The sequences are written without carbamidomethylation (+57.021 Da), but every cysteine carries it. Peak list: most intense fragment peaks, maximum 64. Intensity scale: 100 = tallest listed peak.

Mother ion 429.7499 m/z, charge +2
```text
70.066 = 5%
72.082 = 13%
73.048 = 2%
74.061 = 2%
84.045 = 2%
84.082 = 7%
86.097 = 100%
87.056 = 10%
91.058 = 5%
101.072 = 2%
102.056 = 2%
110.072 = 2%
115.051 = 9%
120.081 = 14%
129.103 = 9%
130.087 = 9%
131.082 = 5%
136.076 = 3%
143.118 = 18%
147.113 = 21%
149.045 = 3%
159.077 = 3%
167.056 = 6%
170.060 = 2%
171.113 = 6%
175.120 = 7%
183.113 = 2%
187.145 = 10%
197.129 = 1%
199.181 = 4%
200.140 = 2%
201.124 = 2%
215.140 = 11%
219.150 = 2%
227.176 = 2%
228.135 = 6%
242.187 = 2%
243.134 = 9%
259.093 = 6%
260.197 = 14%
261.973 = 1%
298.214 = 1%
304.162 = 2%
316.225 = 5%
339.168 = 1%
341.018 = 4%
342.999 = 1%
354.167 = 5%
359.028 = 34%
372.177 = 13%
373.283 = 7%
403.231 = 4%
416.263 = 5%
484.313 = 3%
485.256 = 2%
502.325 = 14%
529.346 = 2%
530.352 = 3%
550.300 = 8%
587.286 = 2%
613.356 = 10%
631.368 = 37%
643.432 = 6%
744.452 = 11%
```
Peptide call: GGLEELLK (prob. 70%); or NLEELIK (prob. 25%)
More than one peptide fits the precursor and some of the fragments.
Fragment assignments, assuming the first: Imm-E-H2O = 84.045, Imm-K-NH3 = 84.082, Imm-L/I = 86.097, a2 = 87.056, Imm-E = 102.056, b2 = 115.051, y1-H2O = 129.103, y1-NH3 = 130.087, internal-GL-CO = 143.118, y1 = 147.113, internal-GL = 171.113, internal-LL-CO = 199.181, a3 = 200.140, internal-LE-CO = 215.140, internal-LL = 227.176, b3 = 228.135, y2-H2O = 242.187, internal-LE = 243.134, internal-EE = 259.093, y2 = 260.197, b4-H2O = 339.168, internal-LEE-H2O = 354.167, internal-LEE = 372.177, y3 = 373.283, y4-H2O = 484.313, y4 = 502.325, y5-H2O = 613.356, y5 = 631.368, y6 = 744.452

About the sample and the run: The sample was obtained from Sordaria macrospora. Protein digestion was performed with trypsin. Source instrument: Q Exactive HF. Note that fragments of known charge are reported as if singly charged.